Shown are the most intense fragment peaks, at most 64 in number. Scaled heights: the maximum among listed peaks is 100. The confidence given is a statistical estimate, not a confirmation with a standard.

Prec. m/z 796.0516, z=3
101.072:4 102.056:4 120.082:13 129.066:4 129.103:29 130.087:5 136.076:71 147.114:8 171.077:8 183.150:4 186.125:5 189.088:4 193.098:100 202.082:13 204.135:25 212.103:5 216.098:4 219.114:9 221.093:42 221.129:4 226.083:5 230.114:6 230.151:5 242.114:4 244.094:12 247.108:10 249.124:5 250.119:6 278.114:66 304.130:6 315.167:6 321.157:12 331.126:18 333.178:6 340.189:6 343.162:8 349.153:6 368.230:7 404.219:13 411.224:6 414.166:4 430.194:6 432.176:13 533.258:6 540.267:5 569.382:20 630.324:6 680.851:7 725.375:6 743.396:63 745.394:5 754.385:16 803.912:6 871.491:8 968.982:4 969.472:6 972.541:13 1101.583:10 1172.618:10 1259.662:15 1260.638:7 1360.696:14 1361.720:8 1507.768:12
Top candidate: GYGATSNEVFTSAETKPLEAEGK - secure
Formula: C103H160N26O39 | Calculated mass: 2385.1336 Da | Error: -0.3 ppm | Bonds covered: 17 of 22 | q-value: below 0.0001 | Precursor neutral mass: 2385.133 Da | Order not shown by the fragments: G1-Y2, S6-V9, P17-L18
Annotation: 147.114 y1 +K; 204.135 y2 +G; 333.178 y3 +E; 404.219 y4 +A; 533.258 y5 +E; 743.396 y7 +PL; 871.491 y8 +K; 972.541 y9 +T; 1101.583 y10 +E; 1172.618 y11 +A; 1259.662 y12 +S; 630.324 y12(2+); 1360.696 y13 +T; 680.851 y13(2+); 1507.768 y14 +F; 754.385 y14(2+); 968.982 y18(2+); 221.093 b2 +GY; 278.114 b3 +G; 349.153 b4 +A; 129.103 y1-H2O; 130.087 y1-NH3; 186.125 y2-H2O; 315.167 y3-H2O; 193.098 a2; 250.119 a3; 321.157 a4; 101.072 internal GA-CO; 129.066 internal GA; 171.077 internal TS-H2O; 189.088 internal TS; 202.082 internal SN; 212.103 internal GAT-H2O; 216.098 internal NE-CO; 221.129 internal FT-CO; 226.083 internal NE-H2O; 230.114 internal GAT; 230.151 internal TK; 244.094 internal NE; 249.124 internal FT; 331.126 internal SNE; 340.189 internal PLE; 343.162 internal NEV; 411.224 internal PLEA; 430.194 internal SNEV; 432.176 internal TSNE; 540.267 internal PLEAE; 102.056 Imm-E; 120.082 Imm-F; 136.076 Imm-Y

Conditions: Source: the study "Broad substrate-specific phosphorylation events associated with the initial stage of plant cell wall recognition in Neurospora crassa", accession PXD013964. Sample species: Neurospora crassa. Sample details: strain: FGSC 2489; genotype: wild type; medium: Vogel's salts, pre-grown on 2% sucrose; treatment: D-xylose; dose: 2 mM; time: 2 minute. Enzyme used for proteolysis: trypsin. The mass spectrometer was Q Exactive.